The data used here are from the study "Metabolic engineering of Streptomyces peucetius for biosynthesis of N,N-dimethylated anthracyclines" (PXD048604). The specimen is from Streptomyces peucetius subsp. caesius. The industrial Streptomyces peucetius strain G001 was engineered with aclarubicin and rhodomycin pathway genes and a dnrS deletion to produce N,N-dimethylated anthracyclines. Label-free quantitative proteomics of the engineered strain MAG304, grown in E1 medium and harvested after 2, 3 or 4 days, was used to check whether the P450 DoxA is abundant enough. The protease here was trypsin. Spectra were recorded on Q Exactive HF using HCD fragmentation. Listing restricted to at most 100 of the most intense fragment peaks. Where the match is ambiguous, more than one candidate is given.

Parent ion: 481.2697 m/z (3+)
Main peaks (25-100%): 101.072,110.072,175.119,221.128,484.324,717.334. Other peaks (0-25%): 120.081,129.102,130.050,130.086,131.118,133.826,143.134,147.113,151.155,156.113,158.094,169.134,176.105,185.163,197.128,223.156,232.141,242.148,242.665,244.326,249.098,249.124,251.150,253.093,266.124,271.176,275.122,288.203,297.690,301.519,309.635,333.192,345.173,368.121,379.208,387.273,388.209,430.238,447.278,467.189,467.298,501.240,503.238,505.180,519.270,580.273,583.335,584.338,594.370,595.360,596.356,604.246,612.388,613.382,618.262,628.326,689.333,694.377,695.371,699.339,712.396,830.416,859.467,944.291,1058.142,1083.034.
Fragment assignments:
mz,ion
175.119,y1 +R
288.203,y2 +L
387.273,y3 +V
484.324,y4 +P
242.665,y4^2
612.388,y5 +Q
251.150,b2 +IH
388.209,b3 +H
503.238,b4 +D
618.262,b5 +D
309.635,b5^2
717.334,b6 +V
830.416,b7 +L
158.094,y1-NH3
271.176,y2-NH3
467.298,y4-NH3
595.360,y5-NH3
223.156,a2
689.333,a6
169.134,PV-CO internal
197.128,PV internal
242.148,LQ internal
253.093,HD internal
368.121,HDD internal
467.189,HDDV internal
505.180,HHDD internal
101.072,immonium Q
110.072,immonium H
Candidate sequences:
1) IHHDDVLQPVLR | 99%
Molecular formula: C64H104N20O18
Monoisotopic mass: 1440.7837 Da
Explained intensity: 60%
Source protein: Acyl-ACP desaturase (OGH68_32470, A0ABY6III7)
Order not shown by the fragments: I1-H2